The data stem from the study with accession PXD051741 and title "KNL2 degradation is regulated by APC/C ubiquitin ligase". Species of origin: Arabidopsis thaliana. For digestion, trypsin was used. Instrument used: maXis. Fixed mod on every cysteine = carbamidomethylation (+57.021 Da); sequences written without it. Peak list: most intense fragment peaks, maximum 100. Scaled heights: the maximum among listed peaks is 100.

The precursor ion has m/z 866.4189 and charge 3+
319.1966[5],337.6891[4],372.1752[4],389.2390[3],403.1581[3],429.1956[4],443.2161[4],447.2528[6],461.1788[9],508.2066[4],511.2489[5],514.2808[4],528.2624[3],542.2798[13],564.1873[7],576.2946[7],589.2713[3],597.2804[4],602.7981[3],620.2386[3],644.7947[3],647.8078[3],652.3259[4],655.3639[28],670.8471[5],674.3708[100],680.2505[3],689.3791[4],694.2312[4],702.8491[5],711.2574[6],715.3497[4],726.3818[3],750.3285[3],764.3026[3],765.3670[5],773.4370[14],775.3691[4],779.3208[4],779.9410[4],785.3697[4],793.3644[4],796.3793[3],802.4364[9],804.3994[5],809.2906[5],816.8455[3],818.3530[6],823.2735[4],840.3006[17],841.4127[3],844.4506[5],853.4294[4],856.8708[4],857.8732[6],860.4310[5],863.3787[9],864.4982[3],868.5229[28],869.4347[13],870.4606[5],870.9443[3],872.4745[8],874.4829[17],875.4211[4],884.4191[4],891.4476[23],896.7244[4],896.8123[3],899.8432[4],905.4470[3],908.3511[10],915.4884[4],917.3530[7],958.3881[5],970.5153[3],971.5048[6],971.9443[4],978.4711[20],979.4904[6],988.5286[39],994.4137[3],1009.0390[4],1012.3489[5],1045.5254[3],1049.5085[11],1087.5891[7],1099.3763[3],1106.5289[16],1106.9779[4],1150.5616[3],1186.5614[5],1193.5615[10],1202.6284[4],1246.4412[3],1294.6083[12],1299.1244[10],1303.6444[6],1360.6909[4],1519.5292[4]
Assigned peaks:
319.1966	y3 +ATK
447.2528	y4 +Q
576.2946	y5 +E
689.3791	y6 +L
804.3994	y7 +D
978.4711	y9 +SS
1049.5085	y10 +A
1106.5289	y11 +G
1193.5615	y12 +S
597.2804	y12++
1294.6083	y13 +T
647.8078	y13++
971.9443	y19++
429.1956	b4
542.2798	b5 +L
655.3639	b6 +I
802.4364	b7 +F
1303.6444	b12
796.3793	y16-H2O++
1186.5614	b11-H2O
1299.1244	prec++
372.1752	internal EEL
Suggested sequence: VAEELIFGESEVTSGASSDLEQATK (0.99)
Chemical formula: C110H177N27O45; Monoisotopic mass: 2596.2392 Da; Error: -1.7 ppm; Matched intensity: 25%; Observed mass: 2596.235 Da; Residues the ladder does not order: V1-E4, G8-V12, A23-K25